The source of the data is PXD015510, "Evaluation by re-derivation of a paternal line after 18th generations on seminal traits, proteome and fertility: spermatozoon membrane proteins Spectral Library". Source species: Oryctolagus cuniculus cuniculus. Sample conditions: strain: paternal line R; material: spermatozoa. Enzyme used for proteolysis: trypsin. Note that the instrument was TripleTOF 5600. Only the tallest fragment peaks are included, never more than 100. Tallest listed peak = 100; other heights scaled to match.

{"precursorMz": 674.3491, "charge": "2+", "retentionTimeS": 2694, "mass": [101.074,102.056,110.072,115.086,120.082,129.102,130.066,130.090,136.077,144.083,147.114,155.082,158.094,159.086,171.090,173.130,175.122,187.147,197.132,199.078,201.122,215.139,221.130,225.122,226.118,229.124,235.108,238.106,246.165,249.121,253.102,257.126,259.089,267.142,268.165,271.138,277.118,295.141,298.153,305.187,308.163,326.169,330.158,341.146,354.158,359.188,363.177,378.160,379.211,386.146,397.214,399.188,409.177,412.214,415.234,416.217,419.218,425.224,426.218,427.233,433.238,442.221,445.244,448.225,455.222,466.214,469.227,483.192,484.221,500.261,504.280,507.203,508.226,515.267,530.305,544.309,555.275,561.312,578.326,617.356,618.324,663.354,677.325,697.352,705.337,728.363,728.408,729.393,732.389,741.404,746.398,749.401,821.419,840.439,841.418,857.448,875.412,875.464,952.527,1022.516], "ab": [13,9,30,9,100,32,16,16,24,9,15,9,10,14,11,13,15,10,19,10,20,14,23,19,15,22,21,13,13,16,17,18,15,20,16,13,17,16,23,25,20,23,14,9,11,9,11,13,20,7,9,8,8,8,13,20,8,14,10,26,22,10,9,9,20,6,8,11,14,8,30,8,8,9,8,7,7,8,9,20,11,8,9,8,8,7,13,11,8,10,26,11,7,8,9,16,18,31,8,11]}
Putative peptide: [Gln->pyro-Glu]-QLTFEEIAQSAK (prob. 90%)
Chemical formula: C60H94N14O21 | Calculated mass: 1346.6718 Da | Intensity explained: 34% | Bonds covered: 9 of 11 | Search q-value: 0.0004 | Observed mass: 1346.684 Da | Order not shown by the fragments: Q1-L2, S10-A11
Peaks accounted for: {"147.114": "y1", "305.187": "y3", "433.238": "y4", "504.280": "y5", "617.356": "y6", "746.398": "y7", "875.464": "y8", "1022.516": "y9", "225.122": "b2", "326.169": "b3", "129.102": "y1-18", "201.122": "y2-17", "415.234": "y4-18", "416.217": "y4-17", "857.448": "y8-18", "308.163": "b3-18", "455.222": "b4-18", "197.132": "a2", "102.056": "Imm-E", "120.082": "Imm-F"}